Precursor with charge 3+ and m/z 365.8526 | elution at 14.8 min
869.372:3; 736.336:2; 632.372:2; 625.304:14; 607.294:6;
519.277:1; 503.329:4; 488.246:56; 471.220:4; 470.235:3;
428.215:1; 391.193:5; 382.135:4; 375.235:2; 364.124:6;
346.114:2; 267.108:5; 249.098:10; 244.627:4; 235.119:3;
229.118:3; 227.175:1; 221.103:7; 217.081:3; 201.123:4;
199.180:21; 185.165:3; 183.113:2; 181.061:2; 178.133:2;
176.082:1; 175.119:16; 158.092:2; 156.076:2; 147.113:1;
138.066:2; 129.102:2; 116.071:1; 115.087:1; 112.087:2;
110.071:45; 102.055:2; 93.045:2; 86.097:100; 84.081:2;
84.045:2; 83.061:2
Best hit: LIDEHPSER, 99%
Formula: C46H74N14O17; Precursor error: +0.3 ppm; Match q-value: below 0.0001; Source protein: Antibiotic biosynthesis monooxygenase family protein (BG04_2888, A0A0B6AEM9); Position in protein: 16-24; Stretches of unproven order: D3-E4, S7-E8
Explained peaks: 86.097 = L/I immonium; 488.246 = y(4); 110.071 = H immonium; 199.180 = a(2); 175.119 = y(1); 625.304 = y(5); 249.098 = int(EH-H2O); 607.294 = y(5)-H2O; 364.124 = int(DEH-H2O); 267.108 = int(EH); 391.193 = y(3); 201.123 = int(ID-CO); 471.220 = y(4)-NH3; 382.135 = int(DEH); 244.627 = y(4)²⁺; 869.372 = y(7); 470.235 = y(4)-H2O; 217.081 = int(SE); 235.119 = int(HP); 229.118 = int(ID); 736.336 = y(6)-H2O; 112.087 = R-NH3 immonium; 102.055 = E immonium; 84.045 = E-H2O immonium; 158.092 = y(1)-NH3; 227.175 = b(2)

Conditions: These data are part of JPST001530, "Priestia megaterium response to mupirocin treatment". Sample species: Priestia megaterium NBRC 15308 = ATCC 14581. The sample: strain: NBRC 15308 (ATCC 14581). Cleaved with trypsin. Instrument | Q Exactive.